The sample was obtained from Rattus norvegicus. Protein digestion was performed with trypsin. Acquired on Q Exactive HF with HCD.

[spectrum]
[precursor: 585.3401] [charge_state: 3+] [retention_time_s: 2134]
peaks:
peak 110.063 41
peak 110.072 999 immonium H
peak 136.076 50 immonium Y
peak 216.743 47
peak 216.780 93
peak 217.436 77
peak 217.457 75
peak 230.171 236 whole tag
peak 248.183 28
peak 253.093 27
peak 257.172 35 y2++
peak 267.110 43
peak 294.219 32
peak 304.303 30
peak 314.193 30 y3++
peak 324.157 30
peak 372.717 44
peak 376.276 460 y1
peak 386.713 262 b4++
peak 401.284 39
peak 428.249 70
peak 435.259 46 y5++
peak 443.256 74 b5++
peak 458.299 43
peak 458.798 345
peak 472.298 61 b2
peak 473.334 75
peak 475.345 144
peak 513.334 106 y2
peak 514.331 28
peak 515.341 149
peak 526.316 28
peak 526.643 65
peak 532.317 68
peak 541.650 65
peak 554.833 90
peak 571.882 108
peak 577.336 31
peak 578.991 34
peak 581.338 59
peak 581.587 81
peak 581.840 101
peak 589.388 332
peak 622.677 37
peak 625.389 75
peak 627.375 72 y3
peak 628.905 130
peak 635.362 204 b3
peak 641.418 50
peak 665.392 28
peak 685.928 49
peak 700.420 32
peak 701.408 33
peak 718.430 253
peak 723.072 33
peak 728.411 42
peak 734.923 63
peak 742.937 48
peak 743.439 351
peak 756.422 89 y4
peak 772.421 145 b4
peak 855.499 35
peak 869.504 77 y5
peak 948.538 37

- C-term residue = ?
  Lysine (K)

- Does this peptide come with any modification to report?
  Yes, report a TMT 6/10/11-plex tag on the N-terminus and a TMT 6/10/11-plex tag on K10.

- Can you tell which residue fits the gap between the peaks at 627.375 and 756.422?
  Gap of 129.047 observed, consistent with residue mass 129.043 for glutamate (E).

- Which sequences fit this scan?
  - [TMT6plex]-ELYHILENHK[TMT6plex] (99%)

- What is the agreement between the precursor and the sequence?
  Calc. m/z 585.3382, error +3.2 ppm.

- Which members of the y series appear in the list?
  y1, y2, y3, y4 and y5.

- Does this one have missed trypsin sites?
  None.